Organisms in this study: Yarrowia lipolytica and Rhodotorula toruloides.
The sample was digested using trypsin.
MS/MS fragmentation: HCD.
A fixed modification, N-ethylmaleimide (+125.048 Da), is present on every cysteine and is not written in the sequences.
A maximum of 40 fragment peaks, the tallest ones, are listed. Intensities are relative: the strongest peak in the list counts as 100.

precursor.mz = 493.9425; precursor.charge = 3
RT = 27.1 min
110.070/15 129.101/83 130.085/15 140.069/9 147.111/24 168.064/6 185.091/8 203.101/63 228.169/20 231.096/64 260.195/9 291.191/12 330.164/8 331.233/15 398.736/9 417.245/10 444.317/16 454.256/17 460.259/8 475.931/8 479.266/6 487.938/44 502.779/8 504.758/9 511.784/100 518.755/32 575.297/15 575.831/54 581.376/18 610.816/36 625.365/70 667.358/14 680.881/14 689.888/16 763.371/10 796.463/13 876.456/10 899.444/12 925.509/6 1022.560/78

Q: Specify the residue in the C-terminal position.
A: Lysine, symbol K.

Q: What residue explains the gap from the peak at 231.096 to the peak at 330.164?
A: Gap: 99.068 | Match: valine (V) | Residue mass: 99.068

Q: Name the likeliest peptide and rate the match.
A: TEVKPESQHIALK
Conf.: 0.99

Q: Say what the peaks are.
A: 147.111 [y1] | 260.195 [y2] | 331.233 [y3] | 444.317 [y4] | 581.376 [y5] | 291.191 [y5(2+)] | 796.463 [y7] | 398.736 [y7(2+)] | 925.509 [y8] | 1022.560 [y9] | 511.784 [y9(2+)] | 575.831 [y10(2+)] | 625.365 [y11(2+)] | 417.245 [y11(3+)] | 689.888 [y12(2+)] | 460.259 [y12(3+)] | 231.096 [b2] | 330.164 [b3] | 899.444 [b8] | 518.755 [b9(2+)] | 575.297 [b10(2+)] | 610.816 [b11(2+)] | 667.358 [b12(2+)] | 129.101 [y1-18] | 130.085 [y1-17] | 454.256 [y8-18(2+)] | 502.779 [y9-18(2+)] | 680.881 [y12-18(2+)] | 203.101 [a2] | 487.938 [p-18(3+)] | 228.169 [internal VK] | 110.070 [imm(H)]